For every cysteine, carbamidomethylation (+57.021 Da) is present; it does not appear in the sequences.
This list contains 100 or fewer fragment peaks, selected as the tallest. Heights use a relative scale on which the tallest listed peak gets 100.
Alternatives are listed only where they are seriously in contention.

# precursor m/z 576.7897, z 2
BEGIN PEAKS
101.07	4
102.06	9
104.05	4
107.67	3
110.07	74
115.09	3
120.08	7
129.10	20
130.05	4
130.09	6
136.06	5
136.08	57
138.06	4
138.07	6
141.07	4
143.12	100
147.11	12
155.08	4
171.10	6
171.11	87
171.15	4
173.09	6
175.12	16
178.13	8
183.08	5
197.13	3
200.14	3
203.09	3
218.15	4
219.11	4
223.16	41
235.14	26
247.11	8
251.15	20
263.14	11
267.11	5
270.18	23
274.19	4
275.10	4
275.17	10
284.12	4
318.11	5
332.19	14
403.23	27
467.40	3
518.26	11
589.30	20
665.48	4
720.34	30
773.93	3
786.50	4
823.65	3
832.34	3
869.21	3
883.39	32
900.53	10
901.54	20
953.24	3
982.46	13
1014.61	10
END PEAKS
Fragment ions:
  147.11 y1 +K
  218.15 y2 +A
  275.17 y3 +G
  332.19 y4 +G
  403.23 y5 +A
  518.26 y6 +D
  589.30 y7 +A
  720.34 y8 +M
  883.39 y9 +Y
  982.46 y10 +V
  171.11 b2 +AV
  270.18 b3 +V
  129.10 y1-H2O
  130.09 y1-NH3
  200.14 y2-H2O
  143.12 a2
  203.09 internal MA
  235.14 internal VY-CO
  263.14 internal VY
  318.11 internal MAD
  104.05 immonium M
  136.08 immonium Y
Call: AVVYMADAGGAK (prob. 0.99)
Modified residues: none; Chemical formula: C50H81N13O16S; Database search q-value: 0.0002; Protein match: Cytochrome c5 family protein (H16_A3614, Q0K5Q0); Position in protein: 153-164; Residues the ladder does not order: A1-V2

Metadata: This sample is of Cupriavidus necator H16 origin. Sample details: strain: Re2058/pCB113 (derived from H16); material: promoter pull-down eluate from crude protein extract; medium: mineral salts medium with canola oil and urea; treatment: promoter DNA pull-down. The peptides come from proteins digested with trypsin. Instrument used: Q Exactive HF. Charge deconvolution was applied to those fragments whose charge was readable.